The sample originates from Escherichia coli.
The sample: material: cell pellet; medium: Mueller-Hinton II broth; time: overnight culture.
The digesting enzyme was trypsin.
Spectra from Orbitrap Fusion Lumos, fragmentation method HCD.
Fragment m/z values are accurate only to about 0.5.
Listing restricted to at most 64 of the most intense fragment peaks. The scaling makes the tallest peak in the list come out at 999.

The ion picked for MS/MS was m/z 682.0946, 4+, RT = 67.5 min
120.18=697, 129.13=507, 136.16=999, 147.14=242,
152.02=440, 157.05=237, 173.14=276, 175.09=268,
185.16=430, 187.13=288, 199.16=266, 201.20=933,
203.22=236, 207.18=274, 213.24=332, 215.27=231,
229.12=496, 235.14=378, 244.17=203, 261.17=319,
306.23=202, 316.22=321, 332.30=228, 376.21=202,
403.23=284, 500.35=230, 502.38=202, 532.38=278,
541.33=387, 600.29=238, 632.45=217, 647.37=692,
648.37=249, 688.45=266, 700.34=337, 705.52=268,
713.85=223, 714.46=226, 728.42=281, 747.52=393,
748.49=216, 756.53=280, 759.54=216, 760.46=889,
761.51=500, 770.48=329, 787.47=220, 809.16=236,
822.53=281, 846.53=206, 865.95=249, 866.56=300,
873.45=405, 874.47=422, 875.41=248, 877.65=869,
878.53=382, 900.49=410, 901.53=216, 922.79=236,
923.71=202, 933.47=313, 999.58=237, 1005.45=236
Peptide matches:
#1 DIFTKKDEDGNYLVDVILDEAANK, near certain, 99%
Modified residues: none
Elemental formula: C120H189N29O43
Monoisotopic mass: 2724.3494 Da
Matched intensity: 46%
Bond coverage: 14 of 23
Order not fixed by the main ion series: D1-I2, T4-N11, V14-D15
Annotated peaks:
mz,ion
120.18,Imm-F
129.13,y1-H2O
136.16,Imm-Y
147.14,y1
201.20,a2
229.12,b2
244.17,y2-NH3
261.17,y2
332.30,y3
376.21,b3
403.23,y4
532.38,y5
632.45,b11 2+
647.37,y6
648.37,y6 iso1
713.85,b12 2+
760.46,y7
761.51,y7 iso1
770.48,b13 2+
865.95,y16-H2O 2+
873.45,y8
877.65,b15 2+